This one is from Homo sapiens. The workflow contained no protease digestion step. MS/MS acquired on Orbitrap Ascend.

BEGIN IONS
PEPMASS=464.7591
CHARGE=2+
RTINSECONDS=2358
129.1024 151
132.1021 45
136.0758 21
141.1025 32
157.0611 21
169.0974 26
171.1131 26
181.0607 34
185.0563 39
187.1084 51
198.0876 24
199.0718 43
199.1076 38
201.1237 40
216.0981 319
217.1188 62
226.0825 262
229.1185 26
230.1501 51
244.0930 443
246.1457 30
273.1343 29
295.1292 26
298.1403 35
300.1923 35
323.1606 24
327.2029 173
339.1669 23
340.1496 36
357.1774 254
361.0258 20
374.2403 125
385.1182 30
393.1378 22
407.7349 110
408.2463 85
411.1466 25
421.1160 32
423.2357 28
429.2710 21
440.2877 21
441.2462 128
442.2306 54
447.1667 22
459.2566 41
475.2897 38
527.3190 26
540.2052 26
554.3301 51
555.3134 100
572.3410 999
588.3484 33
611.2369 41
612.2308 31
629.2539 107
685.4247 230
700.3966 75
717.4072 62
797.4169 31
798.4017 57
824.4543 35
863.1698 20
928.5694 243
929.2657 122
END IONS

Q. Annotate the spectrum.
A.
y1: 132.1021
internal PT-CO: 171.1131
internal PT: 199.1076
a2: 216.0981
b2-H2O: 226.0825
y2-NH3: 229.1185
internal TK: 230.1501
b2: 244.0930
y2: 246.1457
internal PTK: 327.2029
b3-H2O: 339.1669
b3-NH3: 340.1496
b3: 357.1774
y3: 374.2403
y7²⁺: 407.7349
internal IPTK: 440.2877
internal PTKN: 441.2462
y4: 475.2897
y5-H2O: 554.3301
y5-NH3: 555.3134
y5: 572.3410
y6: 685.4247
b7: 797.4169

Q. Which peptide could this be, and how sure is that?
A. NEIPTKNI
Confidence in the match: confident, 99%